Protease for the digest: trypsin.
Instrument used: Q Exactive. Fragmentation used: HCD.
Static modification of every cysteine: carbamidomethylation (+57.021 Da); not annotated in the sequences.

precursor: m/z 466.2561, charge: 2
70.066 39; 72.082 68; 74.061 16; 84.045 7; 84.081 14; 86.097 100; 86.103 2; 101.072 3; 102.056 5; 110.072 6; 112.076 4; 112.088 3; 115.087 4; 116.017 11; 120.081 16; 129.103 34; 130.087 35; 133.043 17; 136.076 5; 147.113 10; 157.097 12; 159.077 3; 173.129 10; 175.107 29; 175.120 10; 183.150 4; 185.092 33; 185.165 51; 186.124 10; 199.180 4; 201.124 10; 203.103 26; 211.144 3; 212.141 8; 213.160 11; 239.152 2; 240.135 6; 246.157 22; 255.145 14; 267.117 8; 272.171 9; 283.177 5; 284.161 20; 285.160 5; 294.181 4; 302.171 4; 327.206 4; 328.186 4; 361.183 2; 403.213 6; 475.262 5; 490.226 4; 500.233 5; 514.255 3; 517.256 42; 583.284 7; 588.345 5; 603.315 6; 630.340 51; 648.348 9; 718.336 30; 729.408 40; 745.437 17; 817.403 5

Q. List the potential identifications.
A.
#1 TTVINMPR (99%)

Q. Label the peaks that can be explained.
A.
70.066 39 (immonium P); 72.082 68 (immonium V); 74.061 16 (a1); 84.045 7 (?); 84.081 14 (?); 86.097 100 (immonium L/I); 86.103 2 (?); 101.072 3 (?); 102.056 5 (?); 110.072 6 (?); 112.076 4 (?); 112.088 3 (immonium R-NH3); 115.087 4 (?); 116.017 11 (?); 120.081 16 (?); 129.103 34 (?); 130.087 35 (?); 133.043 17 (?); 136.076 5 (?); 147.113 10 (?); 157.097 12 (?); 159.077 3 (?); 173.129 10 (internal TV-CO); 175.107 29 (a2); 175.120 10 (y1); 183.150 4 (?); 185.092 33 (b2-H2O); 185.165 51 (internal VI-CO); 186.124 10 (?); 199.180 4 (?); 201.124 10 (internal TV); 203.103 26 (b2); 211.144 3 (?); 212.141 8 (?); 213.160 11 (internal VI); 239.152 2 (?); 240.135 6 (?); 246.157 22 (?); 255.145 14 (y2-NH3); 267.117 8 (?); 272.171 9 (y2); 283.177 5 (?); 284.161 20 (b3-H2O); 285.160 5 (?); 294.181 4 (?); 302.171 4 (b3); 327.206 4 (internal VIN); 328.186 4 (?); 361.183 2 (?); 403.213 6 (y3); 475.262 5 (?); 490.226 4 (?); 500.233 5 (y4-NH3); 514.255 3 (?); 517.256 42 (y4); 583.284 7 (?); 588.345 5 (?); 603.315 6 (?); 630.340 51 (y5); 648.348 9 (?); 718.336 30 (?); 729.408 40 (y6); 745.437 17 (?); 817.403 5 (?)

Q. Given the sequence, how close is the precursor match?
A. Computed m/z 466.2551, giving +2.1 ppm error.